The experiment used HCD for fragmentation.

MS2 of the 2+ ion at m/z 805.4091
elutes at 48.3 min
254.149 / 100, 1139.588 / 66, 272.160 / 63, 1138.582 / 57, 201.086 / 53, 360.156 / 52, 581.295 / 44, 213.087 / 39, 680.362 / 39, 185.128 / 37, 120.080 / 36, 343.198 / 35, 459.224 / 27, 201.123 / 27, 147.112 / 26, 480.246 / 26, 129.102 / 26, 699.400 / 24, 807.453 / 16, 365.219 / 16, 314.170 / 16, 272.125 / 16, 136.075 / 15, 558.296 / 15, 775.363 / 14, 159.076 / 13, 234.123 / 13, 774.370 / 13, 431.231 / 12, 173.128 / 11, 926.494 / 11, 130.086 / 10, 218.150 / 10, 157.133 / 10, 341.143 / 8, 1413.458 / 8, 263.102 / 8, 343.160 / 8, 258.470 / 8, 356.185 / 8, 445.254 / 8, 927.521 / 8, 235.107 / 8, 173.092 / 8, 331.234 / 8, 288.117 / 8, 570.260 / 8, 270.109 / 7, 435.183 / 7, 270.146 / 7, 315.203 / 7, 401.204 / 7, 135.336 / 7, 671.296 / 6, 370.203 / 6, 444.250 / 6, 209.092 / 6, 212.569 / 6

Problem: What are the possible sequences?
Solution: ASLAEPDFVVTDFAK
Confidence: 99%
Could also be: none found

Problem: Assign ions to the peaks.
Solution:
254.15 → b3-H2O
1139.59 → y10 13C
272.16 → b3
1138.58 → y10
201.09 → internal-AE
360.16 → internal-PDF
581.30 → y5
213.09 → internal-PD
680.36 → y6
185.13 → internal-LA
120.08 → Imm-F
343.20 → b4
459.22 → internal-PDFV
201.12 → y2-NH3
147.11 → y1
480.25 → y4
129.10 → y1-H2O
365.22 → y3
314.17 → internal-LAE
558.30 → internal-PDFVV
159.08 → b2
926.49 → y8
130.09 → y1-NH3
218.15 → y2
157.13 → internal-LA-CO
263.10 → internal-DF
235.11 → internal-DF-CO
173.09 → internal-AE-CO
315.20 → a4
401.20 → internal-SLAE

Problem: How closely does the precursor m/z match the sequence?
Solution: theoretical_mz=805.4090; error=+0.1 ppm.

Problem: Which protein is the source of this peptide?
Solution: Ubiquitin-like modifier-activating enzyme 1 (UBA1, P22314), residues 308 to 322.

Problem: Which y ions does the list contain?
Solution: y1, y2, y3, y4, y5, y6, y8 and y10.

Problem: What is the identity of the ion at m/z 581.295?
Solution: What appears at m/z 581.295 is y5, namely the last 5 residues (TDFAK), charge 1+.